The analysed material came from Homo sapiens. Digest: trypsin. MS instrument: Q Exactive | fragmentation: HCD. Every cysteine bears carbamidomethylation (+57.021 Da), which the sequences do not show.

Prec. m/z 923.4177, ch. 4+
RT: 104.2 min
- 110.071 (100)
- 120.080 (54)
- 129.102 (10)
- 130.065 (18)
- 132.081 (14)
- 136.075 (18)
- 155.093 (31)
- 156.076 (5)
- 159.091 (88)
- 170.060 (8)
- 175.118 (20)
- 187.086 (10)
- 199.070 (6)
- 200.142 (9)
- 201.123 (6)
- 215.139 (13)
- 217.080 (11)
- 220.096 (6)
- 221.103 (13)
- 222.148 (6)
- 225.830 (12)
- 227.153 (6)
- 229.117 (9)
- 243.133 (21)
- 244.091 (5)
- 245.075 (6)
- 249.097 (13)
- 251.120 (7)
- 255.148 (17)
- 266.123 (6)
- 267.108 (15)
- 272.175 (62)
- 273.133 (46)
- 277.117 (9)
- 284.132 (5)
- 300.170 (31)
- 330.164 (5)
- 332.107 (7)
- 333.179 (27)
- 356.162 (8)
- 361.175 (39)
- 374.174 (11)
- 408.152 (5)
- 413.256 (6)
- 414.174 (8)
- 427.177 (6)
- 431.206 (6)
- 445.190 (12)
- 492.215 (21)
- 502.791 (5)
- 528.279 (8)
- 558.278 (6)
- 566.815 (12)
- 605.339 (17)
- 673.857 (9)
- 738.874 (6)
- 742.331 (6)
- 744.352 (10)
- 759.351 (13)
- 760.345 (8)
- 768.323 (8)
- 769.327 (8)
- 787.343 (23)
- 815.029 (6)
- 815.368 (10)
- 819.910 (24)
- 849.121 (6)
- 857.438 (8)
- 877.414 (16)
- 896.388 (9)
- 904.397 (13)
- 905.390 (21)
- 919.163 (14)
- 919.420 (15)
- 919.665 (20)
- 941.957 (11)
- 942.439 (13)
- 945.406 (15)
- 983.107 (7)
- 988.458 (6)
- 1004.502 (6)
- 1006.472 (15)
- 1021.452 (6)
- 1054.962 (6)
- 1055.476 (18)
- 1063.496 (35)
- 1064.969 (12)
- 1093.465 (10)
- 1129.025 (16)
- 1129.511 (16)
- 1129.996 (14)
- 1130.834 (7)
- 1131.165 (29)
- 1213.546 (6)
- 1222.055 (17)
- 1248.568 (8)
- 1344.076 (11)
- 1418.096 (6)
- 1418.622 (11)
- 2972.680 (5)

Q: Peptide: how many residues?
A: Residues: 29.

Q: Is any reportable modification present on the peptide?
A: Yes, namely deamidation on N9.

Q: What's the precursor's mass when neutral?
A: It comes to 3689.642 Da, via (m/z − 1.00728) × 4.

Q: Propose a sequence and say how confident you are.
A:
1) WILDTDIFN(deam)EWMNEEDYEVDENRKPVSFR: 0.95

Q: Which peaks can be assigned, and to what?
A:
120.080 F immonium
136.075 Y immonium
159.091 W immonium
175.118 y1
199.070 internal DT-H2O
201.123 internal LD-CO
217.080 internal DT
229.117 internal LD
244.091 internal NE
245.075 internal N(deam)E
272.175 a2
300.170 b2
330.164 internal LDT
332.107 internal DTD
413.256 b3
445.190 internal LDTD
528.279 b4
566.815 y9++
605.339 y5
673.857 y11++
744.352 b6
815.029 y19+++
815.368 y19+++ isotope
819.910 y13++
857.438 b7
877.414 y14++
896.388 y21+++
919.163 precursor-NH3++++
919.420 precursor-NH3++++ isotope
919.665 precursor-NH3++++ 2nd isotope
941.957 y15++
945.406 y22+++
983.107 y23+++
1004.502 b8
1006.472 y16++
1021.452 y24+++
1054.962 y17-NH3++
1063.496 y17++
1093.465 y26+++
1129.025 y18++
1131.165 y27+++
1213.546 y19-NH3++
1222.055 y19++
1248.568 b10
1344.076 y21++

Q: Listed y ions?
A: y1, y5, y9, y11, y13, y14, y15, y16, y17, y18, y19, y21, y22, y23, y24, y26 and y27.